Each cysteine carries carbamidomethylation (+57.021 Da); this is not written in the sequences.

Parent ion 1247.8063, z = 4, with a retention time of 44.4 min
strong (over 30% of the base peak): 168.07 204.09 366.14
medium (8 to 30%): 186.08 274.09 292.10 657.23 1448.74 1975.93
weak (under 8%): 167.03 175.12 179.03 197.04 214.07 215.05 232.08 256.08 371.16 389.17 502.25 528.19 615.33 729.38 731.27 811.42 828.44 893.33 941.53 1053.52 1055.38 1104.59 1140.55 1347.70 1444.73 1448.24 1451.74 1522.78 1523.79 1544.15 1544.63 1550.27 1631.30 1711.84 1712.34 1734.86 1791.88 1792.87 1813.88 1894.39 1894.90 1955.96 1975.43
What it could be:
1. SDSVILNVLYGPDAPTISPLNTSYR, glycosylated (about 2296 Da of glycan, composition uncertain) (prob. 90%)
Ions assigned: HexNAc-2H2O 168.07; y1 175.12; HexNAc-H2O 186.08; HexNAc 204.09; HexHexNAc 366.14; b4-H2O 371.16; b4 389.17; b5 502.25; Hex2HexNAc 528.19; b6 615.33; b7 729.38; b8-NH3 811.42; b8 828.44; b9 941.53; b10 1104.59; b14 1444.73; Y1++ 1448.24; Y1++ 13C 1448.74; b15-H2O 1523.79; Y4++ 1711.84; Y4++ 13C 1712.34; y16-NH3 1734.86; Y5++ 1792.87

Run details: Enzymatic digestion was performed using trypsin. The fragments were produced by HCD.